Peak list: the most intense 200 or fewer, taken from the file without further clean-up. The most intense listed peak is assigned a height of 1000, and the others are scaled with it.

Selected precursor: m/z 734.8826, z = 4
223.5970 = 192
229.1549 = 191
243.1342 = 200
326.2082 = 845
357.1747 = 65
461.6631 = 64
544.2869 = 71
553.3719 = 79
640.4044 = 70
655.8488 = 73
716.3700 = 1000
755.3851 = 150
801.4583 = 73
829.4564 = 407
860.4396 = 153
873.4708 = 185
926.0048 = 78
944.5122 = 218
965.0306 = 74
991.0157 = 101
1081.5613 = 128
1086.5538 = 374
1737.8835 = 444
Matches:
  FRPDSLIEGAIEVAEEVHAGLVREDGK (0.90)
PTMs: none
Elemental formula: C128H206N36O43
Share of listed intensity explained: 65%
Bond coverage: 8 of 26
Protein: Putative guanosine polyphosphate pyrophosphohydrolase/synthetase (NVIE_011070, A0A060HP45)
Position in protein: 32-58
What each peak is: internal IE 243.1342, b12-H2O 2+ 655.8488, b6 716.3700, y14 2+ 755.3851, a7 801.4583, b7 829.4564, y16-H2O 2+ 860.4396, y8 873.4708, y9 944.5122, y10 1081.5613, b10 1086.5538, y16 1737.8835

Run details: Sample from Nitrososphaera viennensis EN76. Biomass filtered, bead-beating lysis, TRIzol protein extraction, methanol/acetone wash, in-solution Lys-C/trypsin digestion, desalting; 0.5 µg peptides on EASY-Spray C18, label-free DDA HCD on Q Exactive Plus. The sample: strain: EN76; material: cells; treatment: copper limitation (TETA chelator); time: 13 days; extract: TRIzol protein extract. The protease used was trypsin. Spectrometer: Q Exactive Plus. These are deconvoluted peaks, so an ion of higher charge, the precursor included, can appear at its 1+ m/z.